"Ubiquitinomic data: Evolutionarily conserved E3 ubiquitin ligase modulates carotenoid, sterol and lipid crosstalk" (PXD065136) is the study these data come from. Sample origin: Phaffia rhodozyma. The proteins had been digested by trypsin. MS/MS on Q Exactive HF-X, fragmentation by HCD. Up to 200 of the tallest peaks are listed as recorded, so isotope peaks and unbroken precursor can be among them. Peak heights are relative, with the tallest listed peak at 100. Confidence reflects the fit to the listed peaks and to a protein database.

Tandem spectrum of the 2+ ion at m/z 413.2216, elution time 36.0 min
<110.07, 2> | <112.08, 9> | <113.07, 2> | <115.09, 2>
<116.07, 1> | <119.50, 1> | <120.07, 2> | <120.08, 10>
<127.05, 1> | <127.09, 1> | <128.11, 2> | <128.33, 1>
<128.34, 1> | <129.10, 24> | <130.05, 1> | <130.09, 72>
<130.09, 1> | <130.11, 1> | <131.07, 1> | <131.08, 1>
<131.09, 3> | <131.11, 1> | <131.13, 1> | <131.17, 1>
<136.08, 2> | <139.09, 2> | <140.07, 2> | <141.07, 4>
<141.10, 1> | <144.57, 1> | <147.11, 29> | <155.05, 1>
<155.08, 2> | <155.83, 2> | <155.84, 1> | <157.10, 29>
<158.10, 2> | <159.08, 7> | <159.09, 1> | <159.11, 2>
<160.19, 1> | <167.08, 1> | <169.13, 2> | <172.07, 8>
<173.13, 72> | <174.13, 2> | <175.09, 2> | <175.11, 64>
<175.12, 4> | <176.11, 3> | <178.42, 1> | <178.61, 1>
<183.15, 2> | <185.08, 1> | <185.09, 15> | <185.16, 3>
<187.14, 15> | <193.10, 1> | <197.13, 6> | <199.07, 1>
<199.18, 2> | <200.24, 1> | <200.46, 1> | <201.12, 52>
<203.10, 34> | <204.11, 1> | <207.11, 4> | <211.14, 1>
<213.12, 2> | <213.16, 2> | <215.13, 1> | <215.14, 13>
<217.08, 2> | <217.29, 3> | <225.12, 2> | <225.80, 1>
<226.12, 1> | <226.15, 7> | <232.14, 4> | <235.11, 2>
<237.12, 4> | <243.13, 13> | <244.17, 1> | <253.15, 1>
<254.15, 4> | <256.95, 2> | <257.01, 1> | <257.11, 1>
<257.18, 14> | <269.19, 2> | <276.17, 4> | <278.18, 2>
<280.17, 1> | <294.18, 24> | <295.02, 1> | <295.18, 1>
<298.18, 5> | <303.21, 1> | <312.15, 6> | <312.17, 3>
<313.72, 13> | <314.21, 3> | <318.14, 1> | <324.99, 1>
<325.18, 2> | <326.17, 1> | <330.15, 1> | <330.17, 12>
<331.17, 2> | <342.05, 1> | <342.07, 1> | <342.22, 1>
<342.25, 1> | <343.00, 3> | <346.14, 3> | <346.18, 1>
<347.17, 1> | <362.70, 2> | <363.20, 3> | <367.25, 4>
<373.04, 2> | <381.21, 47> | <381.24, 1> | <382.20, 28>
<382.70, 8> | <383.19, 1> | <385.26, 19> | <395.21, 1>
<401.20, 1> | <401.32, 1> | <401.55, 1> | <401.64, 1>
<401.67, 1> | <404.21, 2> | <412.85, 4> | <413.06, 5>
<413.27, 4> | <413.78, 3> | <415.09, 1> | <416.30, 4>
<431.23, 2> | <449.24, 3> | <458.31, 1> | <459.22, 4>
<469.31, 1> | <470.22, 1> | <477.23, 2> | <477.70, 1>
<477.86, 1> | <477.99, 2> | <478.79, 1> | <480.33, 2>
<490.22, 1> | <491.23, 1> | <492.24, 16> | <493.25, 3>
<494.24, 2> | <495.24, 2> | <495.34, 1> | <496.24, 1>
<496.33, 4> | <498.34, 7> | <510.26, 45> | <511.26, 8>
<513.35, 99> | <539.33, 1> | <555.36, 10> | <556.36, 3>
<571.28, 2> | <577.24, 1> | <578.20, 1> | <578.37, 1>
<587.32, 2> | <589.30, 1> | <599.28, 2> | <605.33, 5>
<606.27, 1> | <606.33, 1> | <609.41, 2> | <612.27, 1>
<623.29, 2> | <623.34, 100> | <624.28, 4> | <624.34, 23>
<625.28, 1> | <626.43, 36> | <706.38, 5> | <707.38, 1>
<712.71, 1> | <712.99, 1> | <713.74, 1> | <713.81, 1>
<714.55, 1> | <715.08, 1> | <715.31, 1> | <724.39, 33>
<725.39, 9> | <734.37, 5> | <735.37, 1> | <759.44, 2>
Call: TTLESFK
Match probability: 99%
Other possibilities: none close
Elemental formula: C37H60N8O13
Bond coverage: 6 of 6
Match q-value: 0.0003
Organism: Phaffia rhodozyma
Precursor neutral mass: 824.429 Da
Stretches of unproven order: none
Labelled peaks: 120.08 Imm-F, 129.10 y(1)-18, 130.09 y(1)-17, 147.11 y(1), 175.11 a(2), 176.11 a(2) iso1, 185.09 b(2)-18, 187.14 internal-TL-28, 197.13 internal-TL-18, 199.07 internal-ES-18, 203.10 b(2), 204.11 b(2) iso1, 207.11 internal-SF-28, 215.14 internal-TL, 217.08 internal-ES, 225.12 internal-LE-18, 235.11 internal-SF, 243.13 internal-LE, 276.17 y(2)-18, 294.18 y(2), 295.18 y(2) iso1, 298.18 b(3)-18, 312.15 internal-LES-18, 312.17 y(5)^2+, 330.17 internal-LES, 331.17 internal-LES iso1, 362.70 y(6)^2+, 363.20 y(3)-18, 381.21 y(3), 404.21 precursor-18^2+, 477.23 internal-LESF, 492.24 y(4)-18, 493.25 y(4)-18 iso1, 510.26 y(4), 511.26 y(4) iso1, 605.33 y(5)-18, 606.33 y(5)-18 iso1, 623.34 y(5), 624.34 y(5) iso1, 706.38 y(6)-18, 707.38 y(6)-18 iso1, 724.39 y(6), 725.39 y(6) iso1